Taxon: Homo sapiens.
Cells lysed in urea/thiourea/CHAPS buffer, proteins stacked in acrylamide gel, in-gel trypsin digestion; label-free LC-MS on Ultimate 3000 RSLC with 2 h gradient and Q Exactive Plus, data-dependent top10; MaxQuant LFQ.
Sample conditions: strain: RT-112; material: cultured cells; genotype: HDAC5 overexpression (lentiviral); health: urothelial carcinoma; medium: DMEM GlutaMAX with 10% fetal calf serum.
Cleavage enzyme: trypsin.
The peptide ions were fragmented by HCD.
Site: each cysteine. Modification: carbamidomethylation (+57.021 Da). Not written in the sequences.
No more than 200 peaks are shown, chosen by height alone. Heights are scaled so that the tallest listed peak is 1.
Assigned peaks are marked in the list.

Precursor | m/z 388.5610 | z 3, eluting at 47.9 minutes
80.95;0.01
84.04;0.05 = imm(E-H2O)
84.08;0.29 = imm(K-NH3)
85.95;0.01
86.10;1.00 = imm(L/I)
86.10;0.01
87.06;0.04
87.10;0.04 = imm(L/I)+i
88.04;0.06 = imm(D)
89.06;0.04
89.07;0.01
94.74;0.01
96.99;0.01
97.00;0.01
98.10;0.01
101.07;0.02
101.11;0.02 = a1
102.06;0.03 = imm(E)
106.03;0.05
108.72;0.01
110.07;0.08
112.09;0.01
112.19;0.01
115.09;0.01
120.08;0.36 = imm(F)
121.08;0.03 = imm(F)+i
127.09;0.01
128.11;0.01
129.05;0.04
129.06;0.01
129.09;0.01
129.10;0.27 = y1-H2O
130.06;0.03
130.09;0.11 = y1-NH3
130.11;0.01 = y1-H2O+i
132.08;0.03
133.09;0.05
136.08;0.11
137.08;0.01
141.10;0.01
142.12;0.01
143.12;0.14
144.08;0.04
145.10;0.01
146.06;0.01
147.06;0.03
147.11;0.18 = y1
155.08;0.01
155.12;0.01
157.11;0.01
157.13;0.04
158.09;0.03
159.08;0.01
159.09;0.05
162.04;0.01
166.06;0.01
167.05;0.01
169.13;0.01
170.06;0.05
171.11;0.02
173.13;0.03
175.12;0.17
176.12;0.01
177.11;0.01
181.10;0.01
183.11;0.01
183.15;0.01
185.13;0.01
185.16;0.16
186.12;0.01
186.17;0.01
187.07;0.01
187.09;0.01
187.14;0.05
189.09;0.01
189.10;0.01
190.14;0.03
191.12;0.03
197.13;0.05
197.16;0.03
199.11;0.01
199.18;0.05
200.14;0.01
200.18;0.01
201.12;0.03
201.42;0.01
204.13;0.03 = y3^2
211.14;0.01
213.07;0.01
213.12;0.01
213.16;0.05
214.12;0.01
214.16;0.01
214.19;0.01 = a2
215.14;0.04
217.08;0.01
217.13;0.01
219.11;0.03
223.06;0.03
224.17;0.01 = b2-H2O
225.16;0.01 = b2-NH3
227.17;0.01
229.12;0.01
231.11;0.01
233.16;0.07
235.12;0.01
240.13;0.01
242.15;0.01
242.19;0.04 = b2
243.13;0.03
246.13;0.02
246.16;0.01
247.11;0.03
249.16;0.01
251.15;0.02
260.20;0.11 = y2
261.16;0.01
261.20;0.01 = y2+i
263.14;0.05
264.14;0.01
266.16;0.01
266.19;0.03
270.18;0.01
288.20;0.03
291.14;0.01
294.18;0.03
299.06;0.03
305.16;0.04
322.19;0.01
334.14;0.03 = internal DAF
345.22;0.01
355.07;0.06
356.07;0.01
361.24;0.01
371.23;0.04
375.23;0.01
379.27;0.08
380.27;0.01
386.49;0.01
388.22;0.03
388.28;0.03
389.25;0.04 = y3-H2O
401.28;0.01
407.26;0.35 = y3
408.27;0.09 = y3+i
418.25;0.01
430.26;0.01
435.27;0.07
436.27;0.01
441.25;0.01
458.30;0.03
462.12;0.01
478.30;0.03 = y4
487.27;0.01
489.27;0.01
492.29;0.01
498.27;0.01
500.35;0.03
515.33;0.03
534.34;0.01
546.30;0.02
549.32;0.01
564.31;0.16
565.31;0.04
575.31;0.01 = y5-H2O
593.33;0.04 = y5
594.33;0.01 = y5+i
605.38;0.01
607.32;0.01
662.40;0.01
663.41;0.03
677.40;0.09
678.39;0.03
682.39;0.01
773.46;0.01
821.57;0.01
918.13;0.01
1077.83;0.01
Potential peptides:
1. KISELDAFLK	very strong, 98%
Mods: none
Molecular formula: C54H90N12O16
Theoretical neutral mass: 1162.6598 Da
Matched intensity: 47%
Bond coverage: 6 of 9
Protein match: Proteasome activator complex subunit 1 (PSME1, Q06323)
Location: 36-45
Observed mass: 1162.661 Da